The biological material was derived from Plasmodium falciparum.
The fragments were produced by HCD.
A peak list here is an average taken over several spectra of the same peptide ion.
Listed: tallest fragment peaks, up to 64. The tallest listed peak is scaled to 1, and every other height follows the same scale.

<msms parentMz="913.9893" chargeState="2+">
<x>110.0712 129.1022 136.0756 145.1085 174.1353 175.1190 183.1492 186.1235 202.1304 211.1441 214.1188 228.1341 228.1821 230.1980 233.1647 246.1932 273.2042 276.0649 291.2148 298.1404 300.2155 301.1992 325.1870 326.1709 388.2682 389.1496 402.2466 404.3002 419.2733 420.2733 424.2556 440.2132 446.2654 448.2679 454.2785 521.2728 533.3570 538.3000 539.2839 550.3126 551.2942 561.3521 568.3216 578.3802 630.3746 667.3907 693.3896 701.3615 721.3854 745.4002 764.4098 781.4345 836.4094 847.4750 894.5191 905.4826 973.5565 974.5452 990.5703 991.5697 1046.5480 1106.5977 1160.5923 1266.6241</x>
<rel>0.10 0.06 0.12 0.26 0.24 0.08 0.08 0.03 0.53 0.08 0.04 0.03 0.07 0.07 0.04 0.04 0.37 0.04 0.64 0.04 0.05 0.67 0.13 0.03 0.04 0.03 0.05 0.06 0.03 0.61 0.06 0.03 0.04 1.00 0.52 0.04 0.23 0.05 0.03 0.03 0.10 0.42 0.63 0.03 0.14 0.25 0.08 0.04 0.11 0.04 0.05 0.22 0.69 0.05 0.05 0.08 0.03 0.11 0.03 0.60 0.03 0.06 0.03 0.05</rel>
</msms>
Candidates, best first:
  (itraq4)-GVFLC(cam)DPLNVNYK(itraq4): almost certain
PTMs: an iTRAQ 4-plex tag on the N-terminus, carbamidomethylation on C5 and an iTRAQ 4-plex tag on K13 | Molecular formula: C78[13C]6H131N19[15N]2O22S | Calculated monoisotopic mass: 1825.9640 Da | Backbone bonds with an ion: 12 of 12 | Residues the ladder does not order: none
Fragment ions: 291.2148: y1, 454.2785: y2, 568.3216: y3, 667.3907: y4, 781.4345: y5, 894.5191: y6, 991.5697: y7, 1106.5977: y8, 1266.6241: y9, 202.1304: b1, 301.1992: b2, 448.2679: b3, 561.3521: b4, 721.3854: b5, 836.4094: b6, 1046.5480: b8, 1160.5923: b9, 550.3126: y3-H2O, 551.2942: y3-NH3, 764.4098: y5-NH3, 974.5452: y7-NH3, 174.1353: a1, 273.2042: a2, 420.2733: a3, 533.3570: a4, 693.3896: a5, 905.4826: parent-NH3 2+, 183.1492: PL-CO internal, 186.1235: NV-CO internal, 211.1441: PL internal, 214.1188: NV internal, 228.1341: LN internal, 276.0649: C(cam)D internal, 325.1870: PLN internal, 326.1709: DPL internal, 389.1496: LC(cam)D internal, 424.2556: PLNV internal, 440.2132: DPLN internal, 538.3000: PLNVN internal, 701.3615: PLNVNY internal, 136.0756: Imm-Y, 145.1085: tag ion